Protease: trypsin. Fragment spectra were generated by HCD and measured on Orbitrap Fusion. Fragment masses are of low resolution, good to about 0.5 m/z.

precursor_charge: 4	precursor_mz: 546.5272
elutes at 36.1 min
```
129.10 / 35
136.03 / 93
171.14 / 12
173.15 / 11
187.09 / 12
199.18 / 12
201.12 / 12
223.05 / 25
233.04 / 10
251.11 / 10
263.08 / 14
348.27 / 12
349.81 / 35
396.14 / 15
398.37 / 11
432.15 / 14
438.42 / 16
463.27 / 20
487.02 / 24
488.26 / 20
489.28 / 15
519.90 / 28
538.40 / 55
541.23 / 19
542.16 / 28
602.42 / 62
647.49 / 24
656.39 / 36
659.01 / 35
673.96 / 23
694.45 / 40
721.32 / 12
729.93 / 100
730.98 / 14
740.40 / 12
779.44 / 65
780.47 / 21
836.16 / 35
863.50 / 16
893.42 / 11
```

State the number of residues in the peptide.
Number of residues: 20.

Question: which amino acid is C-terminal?
R = arginine.

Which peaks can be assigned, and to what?
y8^2 (438.42), y10^2 +AE (538.40), y11^2 +Q (602.42), y12^2 +I (659.01), y13^2 +A (694.45), y14^2 +A (729.93), y14^3 (487.02), y15^2 +V (779.44), y16^2 +I (836.16), b2 +YS (251.11), b2-H2O (233.04), a2 (223.05), parent-H2O^4 (542.16), imm Y (136.03)

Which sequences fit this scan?
1) YSDM(+15.99)IVAAIQAEKNRAGSSR - 0.99

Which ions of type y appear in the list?
y8, y10, y11, y12, y13, y14, y15 and y16.

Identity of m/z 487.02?
m/z 487.02 is due to y14^3, that is, the last 14 residues (AAIQAEKNRAGSSR), charge 3+.

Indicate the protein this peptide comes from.
Histone H1.0 (H1-0, P10922), residues 28 to 47; it is shared, with other genes numbering 1.

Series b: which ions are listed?
b2.